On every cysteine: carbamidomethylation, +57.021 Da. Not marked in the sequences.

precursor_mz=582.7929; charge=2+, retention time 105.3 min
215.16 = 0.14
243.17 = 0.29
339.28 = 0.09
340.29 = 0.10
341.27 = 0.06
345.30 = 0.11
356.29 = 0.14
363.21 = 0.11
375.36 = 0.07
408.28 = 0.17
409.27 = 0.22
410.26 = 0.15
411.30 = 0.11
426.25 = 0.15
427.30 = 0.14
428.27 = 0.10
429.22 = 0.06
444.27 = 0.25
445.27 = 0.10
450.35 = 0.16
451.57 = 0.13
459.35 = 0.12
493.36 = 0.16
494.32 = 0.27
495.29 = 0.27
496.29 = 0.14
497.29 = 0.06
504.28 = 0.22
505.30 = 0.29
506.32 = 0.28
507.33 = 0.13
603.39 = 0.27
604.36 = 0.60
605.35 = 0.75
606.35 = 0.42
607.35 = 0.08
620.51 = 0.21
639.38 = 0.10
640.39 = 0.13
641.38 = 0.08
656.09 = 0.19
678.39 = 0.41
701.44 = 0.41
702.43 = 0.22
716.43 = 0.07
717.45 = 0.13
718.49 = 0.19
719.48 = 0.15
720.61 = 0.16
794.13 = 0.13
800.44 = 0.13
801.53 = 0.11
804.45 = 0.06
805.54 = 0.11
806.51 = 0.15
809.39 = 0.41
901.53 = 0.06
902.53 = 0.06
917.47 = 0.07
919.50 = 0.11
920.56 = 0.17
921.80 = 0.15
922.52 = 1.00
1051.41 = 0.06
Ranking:
#1 LELMDISDTK - very strong
Modifications: none
Elemental formula: C49H85N11O19S
Cleavages seen: 7 of 9
Source protein: Uncharacterized protein (Bd2436, Q6MKF8)
Protein's organism: Bdellovibrio bacteriovorus
Precursor neutral mass: 1163.571 Da
Stretches of unproven order: D5-I6, T9-K10
Matched peaks:
  215.16 a2
  243.17 b2
  356.29 b3
  363.21 y3
  450.35 y4
  459.35 a4
  678.39 y6
  809.39 y7
  917.47 b8
  922.52 y8
  1051.41 y9

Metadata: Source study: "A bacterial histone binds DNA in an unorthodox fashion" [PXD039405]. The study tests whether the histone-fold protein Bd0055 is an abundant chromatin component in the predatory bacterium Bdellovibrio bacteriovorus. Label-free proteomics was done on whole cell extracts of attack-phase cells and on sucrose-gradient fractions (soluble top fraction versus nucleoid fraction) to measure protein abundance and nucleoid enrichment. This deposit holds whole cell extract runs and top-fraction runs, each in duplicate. Sample details: organism: Bdellovibrio bacteriovorus; material: cells; extract: sucrose gradient top fraction (soluble cytosolic proteins); method: LTQ Orbitrap Velos, CID, 120 min stepped gradient. Peptides were generated by digestion with trypsin. These are CID spectra. Fragment tolerance: 0.5 m/z.